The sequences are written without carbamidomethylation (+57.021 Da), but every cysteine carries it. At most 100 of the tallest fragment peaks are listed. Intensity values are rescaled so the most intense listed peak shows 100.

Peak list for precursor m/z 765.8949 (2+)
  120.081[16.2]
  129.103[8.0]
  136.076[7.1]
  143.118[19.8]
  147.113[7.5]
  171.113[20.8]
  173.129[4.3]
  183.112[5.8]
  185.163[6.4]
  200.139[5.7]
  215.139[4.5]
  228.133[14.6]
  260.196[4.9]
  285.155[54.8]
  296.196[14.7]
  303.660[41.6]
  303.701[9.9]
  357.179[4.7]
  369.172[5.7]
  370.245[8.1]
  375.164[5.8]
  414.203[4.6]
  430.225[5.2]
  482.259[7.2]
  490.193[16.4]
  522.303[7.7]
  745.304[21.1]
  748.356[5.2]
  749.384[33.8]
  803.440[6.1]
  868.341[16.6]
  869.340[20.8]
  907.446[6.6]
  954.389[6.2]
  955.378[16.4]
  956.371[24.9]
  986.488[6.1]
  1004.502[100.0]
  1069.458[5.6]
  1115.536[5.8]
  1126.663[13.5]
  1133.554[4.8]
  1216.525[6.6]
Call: GLNLEPGTPNYDIK (almost certain, 99%)
Calculated monoisotopic mass: 1529.7726 Da | Error: +1.7 ppm | Share of listed intensity explained: 53% | Bonds covered: 8 of 13 | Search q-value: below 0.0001 | Protein: Anaerobic ribonucleoside-triphosphate reductase (nrdD, A0AAX1K1A9) | Residues: 353-366 | Measured neutral mass: 1529.775 Da | Residues whose order the peaks leave open: G1-L2, G7-T8, P9-D12
Assignments: y1-H2O+ (129.10) | Imm-Y (136.08) | a2+ (143.12) | y1+ (147.11) | b2+ (171.11) | int LN-CO (200.14) | int LN (228.13) | y2+ (260.20) | b3+ (285.16) | int NLE (357.18) | int PNY (375.16) | int PNYD (490.19) | y6+ (749.38) | y8+ (907.45) | y9-H2O+ (986.49) | y9+ (1004.50) | y10-H2O+ (1115.54) | y10+ (1133.55)

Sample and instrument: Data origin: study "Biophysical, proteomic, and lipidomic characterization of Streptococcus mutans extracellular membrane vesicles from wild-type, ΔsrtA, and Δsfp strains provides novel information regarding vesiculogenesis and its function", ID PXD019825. In terms of species, the sample is from Streptococcus mutans serotype C. Recorded for this sample: material: cytoplasmic membrane; medium: Terleckyj defined medium; genotype: wild type. Protease for the digest: trypsin. The experiment used Q Exactive HF as its mass spectrometer.